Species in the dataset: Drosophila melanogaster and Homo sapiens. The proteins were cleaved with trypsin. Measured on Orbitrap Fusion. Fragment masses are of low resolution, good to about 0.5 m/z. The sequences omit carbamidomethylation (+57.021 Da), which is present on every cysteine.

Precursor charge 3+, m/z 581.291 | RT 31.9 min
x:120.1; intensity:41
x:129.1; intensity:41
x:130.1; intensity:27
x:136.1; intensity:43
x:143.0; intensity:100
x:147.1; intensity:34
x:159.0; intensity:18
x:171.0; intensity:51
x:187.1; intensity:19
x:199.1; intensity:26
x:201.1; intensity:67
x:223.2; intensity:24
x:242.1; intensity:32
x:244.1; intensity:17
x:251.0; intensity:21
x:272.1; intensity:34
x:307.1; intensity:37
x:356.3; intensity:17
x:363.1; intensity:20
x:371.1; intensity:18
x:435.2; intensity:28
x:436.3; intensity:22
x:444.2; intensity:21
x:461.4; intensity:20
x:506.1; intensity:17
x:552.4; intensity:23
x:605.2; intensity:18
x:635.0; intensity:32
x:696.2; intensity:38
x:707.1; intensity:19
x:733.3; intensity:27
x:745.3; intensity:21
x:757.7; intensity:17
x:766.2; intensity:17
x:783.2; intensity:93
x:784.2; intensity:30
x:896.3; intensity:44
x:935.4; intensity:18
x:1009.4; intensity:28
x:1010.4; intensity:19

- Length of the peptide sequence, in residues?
  15 residues long.

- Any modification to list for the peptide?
  None to report.

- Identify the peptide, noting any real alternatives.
  GLAEAYQLLSNFQCK
Assignment confidence: high, 99%

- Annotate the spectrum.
  147.1 (y1); 307.1 (y2); 435.2 (y3); 696.2 (y5); 783.2 (y6); 896.3 (y7); 1009.4 (y8); 171.0 (b2); 242.1 (b3); 371.1 (b4); 605.2 (b6); 733.3 (b7); 129.1 (y1-H2O); 766.2 (y6-NH3); 143.0 (a2); 120.1 (imm F); 136.1 (imm Y); 784.2 (y6 13C); 1010.4 (y8 13C)

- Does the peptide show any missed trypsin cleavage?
  The peptide contains none.